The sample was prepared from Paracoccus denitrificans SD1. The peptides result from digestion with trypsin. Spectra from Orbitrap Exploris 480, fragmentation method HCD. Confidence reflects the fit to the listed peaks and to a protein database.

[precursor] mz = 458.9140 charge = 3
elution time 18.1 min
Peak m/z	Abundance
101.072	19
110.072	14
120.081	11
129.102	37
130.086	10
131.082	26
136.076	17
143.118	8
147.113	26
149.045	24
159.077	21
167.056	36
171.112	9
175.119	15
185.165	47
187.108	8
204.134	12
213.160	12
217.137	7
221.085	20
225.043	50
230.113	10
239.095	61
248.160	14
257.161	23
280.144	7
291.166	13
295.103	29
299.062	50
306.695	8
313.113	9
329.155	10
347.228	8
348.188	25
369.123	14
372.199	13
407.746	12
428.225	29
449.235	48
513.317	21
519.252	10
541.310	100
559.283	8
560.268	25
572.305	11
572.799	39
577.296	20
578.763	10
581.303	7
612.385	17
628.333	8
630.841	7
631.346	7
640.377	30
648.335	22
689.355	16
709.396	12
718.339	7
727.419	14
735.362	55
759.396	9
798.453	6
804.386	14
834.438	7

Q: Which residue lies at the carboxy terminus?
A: K (lysine).

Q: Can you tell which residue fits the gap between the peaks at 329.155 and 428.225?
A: The interval measures 99.070 and matches valine (V), residue mass 99.068.

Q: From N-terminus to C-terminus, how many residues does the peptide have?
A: Peptide length = 14 residues.

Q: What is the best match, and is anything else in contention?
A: GRDVLVSAQTGSGK 0.99

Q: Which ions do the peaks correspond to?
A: b5 541.310, y8 735.362, y5 449.235, int. VL-CO 185.165, y12-NH3++ 572.799, y1-H2O 129.102, b6 640.377, b4 428.225, int. SA-CO 131.082, y1 147.113, y4 348.188, y6-NH3 560.268, y7 648.335, int. SA 159.077, a5 513.317, y6 577.296, imm. Q 101.072, a6 612.385, b7 727.419, y3 291.166, b7-H2O 709.396, int. VL 213.160, y2 204.134, y12-H2O++ 572.305, y1-NH3 130.086, int. QT 230.113, b3 329.155, y6-H2O 559.283, y2-NH3 187.108, y6-H2O++ 280.144, y12++ 581.303, y8-NH3 718.339, y9 834.438, b8 798.453